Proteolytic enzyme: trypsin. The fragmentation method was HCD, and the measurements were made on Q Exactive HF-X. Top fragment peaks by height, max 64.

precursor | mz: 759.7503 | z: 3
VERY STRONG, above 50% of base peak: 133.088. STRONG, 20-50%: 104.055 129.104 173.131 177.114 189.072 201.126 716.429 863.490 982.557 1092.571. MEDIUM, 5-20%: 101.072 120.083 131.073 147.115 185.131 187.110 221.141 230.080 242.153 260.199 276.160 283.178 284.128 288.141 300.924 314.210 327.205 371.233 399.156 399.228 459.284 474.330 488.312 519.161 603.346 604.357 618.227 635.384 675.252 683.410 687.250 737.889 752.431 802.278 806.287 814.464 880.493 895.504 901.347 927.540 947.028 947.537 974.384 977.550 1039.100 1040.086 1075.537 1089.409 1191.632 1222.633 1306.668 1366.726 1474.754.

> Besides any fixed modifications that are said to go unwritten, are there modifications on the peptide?
No, none.

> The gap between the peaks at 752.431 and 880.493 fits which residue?
Here the gap is 128.062, a match for glutamine (Q) with its residue mass of 128.059.

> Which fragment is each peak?
260.199,y2+
474.330,y4+
752.431,y6+
880.493,y7+
1222.633,y10+
371.233,b3+
683.410,b6+
814.464,b7+
927.540,b8+
177.114,b3-H2O++
101.072,imm. Q
104.055,imm. M

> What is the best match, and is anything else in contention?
{"IKELAQMIQNDIQYDLTKL": "99%"}

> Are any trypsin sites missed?
2 in total, after K2 and K18.